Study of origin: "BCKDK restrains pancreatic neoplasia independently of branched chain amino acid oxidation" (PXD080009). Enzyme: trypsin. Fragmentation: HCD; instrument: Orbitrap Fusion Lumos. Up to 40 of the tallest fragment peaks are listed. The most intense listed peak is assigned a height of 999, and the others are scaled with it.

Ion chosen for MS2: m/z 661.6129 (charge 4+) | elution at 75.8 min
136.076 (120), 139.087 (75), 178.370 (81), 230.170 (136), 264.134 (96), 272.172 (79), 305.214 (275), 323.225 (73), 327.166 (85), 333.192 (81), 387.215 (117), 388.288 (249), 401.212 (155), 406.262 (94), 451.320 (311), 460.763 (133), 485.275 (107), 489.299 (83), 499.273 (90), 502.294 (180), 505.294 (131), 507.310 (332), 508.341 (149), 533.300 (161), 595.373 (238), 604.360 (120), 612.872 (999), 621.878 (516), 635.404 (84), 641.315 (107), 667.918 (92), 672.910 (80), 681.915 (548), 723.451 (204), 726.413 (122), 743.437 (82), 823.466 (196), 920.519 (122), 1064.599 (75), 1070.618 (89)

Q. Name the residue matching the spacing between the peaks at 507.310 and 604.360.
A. The difference is 97.050, which corresponds to proline (P), residue mass 97.053.

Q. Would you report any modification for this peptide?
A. Yes, it carries a TMTpro tag on the N-terminus, a TMTpro tag on K7, phosphorylation on S10 and a TMTpro tag on K16.

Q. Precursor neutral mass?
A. 2642.422 Da, found by subtracting 1.00728 from the m/z and multiplying the difference by 4.

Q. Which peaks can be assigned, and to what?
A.
451.320	y1+
508.341	y2+
595.373	y3+
726.413	y4+
823.466	y5+
920.519	y6+
460.763	y6++
641.315	y9++
406.262	b1+
507.310	b2+
604.360	b3+
681.915	b7++
489.299	b2-H2O+
672.910	b7-H2O++
327.166	int(PTQ)
305.214	cleaved tag

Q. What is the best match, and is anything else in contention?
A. (+304.21)-TTPPTQK(+304.21)PPS(+79.97)PPMSGK(+304.21)
How sure: firm

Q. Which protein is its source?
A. Abl interactor 2 (Abi2, P62484), residues 168 to 183.

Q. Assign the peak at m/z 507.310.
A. m/z 507.310 represents b2+, namely the first 2 residues (TT), charge 1+.

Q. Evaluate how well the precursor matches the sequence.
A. m/z calculated: 661.6154. Resulting error: -3.8 ppm.

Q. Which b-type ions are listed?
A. b1, b2, b3 and b7.